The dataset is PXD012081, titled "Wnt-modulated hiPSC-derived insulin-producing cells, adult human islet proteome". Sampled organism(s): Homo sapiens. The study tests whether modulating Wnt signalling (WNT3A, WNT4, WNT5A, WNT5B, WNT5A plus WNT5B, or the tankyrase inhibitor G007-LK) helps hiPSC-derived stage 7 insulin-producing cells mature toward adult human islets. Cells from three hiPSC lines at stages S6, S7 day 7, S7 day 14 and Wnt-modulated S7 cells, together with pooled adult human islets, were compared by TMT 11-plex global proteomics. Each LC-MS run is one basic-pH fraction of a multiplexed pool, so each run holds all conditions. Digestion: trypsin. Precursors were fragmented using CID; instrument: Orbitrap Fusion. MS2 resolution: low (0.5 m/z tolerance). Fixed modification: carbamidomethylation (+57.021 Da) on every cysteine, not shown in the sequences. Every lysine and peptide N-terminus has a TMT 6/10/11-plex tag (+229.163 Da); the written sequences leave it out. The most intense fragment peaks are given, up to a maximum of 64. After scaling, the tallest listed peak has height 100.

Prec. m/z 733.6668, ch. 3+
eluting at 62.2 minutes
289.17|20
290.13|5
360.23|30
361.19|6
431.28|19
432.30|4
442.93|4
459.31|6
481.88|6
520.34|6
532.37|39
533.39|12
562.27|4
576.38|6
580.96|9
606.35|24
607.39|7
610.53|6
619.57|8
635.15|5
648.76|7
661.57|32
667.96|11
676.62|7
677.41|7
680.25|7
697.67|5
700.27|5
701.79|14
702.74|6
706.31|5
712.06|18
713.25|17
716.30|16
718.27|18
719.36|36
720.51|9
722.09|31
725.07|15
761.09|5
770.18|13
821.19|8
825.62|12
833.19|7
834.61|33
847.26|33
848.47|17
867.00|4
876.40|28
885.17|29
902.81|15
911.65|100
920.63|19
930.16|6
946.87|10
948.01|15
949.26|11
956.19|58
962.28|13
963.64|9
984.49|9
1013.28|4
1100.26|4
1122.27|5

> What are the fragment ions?
289.17: y(3), 360.23: y(4), 431.28: y(5), 532.37: y(6), 661.57: y(7), 718.27: y(8), 833.19: y(9), 619.57: y(12)++, 459.31: b(2), 606.35: b(3), 719.36: b(4), 847.26: b(5), 770.18: b(11)++, 834.61: b(12)++, 885.17: b(13)++, 920.63: b(14)++, 956.19: b(15)++, 984.49: b(16)++, 700.27: y(8)-H2O, 667.96: y(13)-H2O++, 825.62: b(12)-H2O++, 911.65: b(14)-H2O++, 946.87: b(15)-H2O++, 361.19: y(4) M+1, 432.30: y(5) M+1, 533.39: y(6) M+1, 607.39: b(3) M+1, 720.51: b(4) M+1

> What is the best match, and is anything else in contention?
QTFLQDCEDDGETAAGGR, probability 99%

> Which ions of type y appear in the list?
y3, y4, y5, y6, y7, y8, y9 and y12.

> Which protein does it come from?
Protein IMPACT (IMPACT, Q9P2X3), residues 230 to 247.

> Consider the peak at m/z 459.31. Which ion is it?
m/z 459.31 corresponds to b(2), i.e. the first 2 residues (QT), charge 1+.

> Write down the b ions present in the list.
b2, b3, b4, b5, b11, b12, b13, b14, b15 and b16.